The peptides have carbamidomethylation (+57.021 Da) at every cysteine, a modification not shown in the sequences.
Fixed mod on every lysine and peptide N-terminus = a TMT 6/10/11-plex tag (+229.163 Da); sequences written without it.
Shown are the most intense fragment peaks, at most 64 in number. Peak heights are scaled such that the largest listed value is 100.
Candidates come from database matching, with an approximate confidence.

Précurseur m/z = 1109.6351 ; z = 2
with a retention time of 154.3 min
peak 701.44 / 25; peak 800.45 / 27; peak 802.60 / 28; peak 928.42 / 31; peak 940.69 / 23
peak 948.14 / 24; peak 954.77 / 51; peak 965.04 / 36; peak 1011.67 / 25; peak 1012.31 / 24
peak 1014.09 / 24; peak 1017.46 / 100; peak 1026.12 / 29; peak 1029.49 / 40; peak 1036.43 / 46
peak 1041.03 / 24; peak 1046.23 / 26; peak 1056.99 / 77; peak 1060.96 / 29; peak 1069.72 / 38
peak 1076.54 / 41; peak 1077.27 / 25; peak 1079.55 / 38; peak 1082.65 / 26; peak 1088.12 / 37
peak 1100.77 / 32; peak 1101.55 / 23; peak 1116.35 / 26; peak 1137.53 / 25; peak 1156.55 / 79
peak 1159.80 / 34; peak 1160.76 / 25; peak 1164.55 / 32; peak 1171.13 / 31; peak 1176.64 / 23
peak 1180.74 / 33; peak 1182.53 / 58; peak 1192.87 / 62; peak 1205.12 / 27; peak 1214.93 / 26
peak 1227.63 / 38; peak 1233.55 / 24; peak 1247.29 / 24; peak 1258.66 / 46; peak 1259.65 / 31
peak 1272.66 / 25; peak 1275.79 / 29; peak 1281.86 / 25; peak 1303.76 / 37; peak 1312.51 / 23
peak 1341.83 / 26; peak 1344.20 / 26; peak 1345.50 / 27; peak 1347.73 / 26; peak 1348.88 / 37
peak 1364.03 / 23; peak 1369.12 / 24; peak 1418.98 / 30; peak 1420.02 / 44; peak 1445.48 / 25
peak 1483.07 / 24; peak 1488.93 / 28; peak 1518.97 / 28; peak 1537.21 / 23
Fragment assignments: 802.60 is y7; 1347.73 is y12; 1418.98 is y13; 701.44 is b4; 800.45 is b5; 928.42 is b7; 1303.76 is b10; 1011.67 is y9-NH3; 1272.66 is y11-H2O; 1100.77 is prec-H2O^2+
Ranked matches:
  TIQEVAGYVLIALNTVER, 90%
Mass error: -0.7 ppm | Share of listed intensity explained: 14% | Bond coverage: 6 of 17 | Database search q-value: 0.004 | From protein: Epidermal growth factor receptor (EGFR, P00533) | Taxon: Homo sapiens | Neutral mass: 2217.256 Da | Residues the ladder does not order: T1-E4, Y8-L10, A12-R18

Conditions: Sample organism: Homo sapiens. Protease: trypsin. Measured on Orbitrap Fusion (CID). Fragment masses are of low resolution, good to about 0.5 m/z.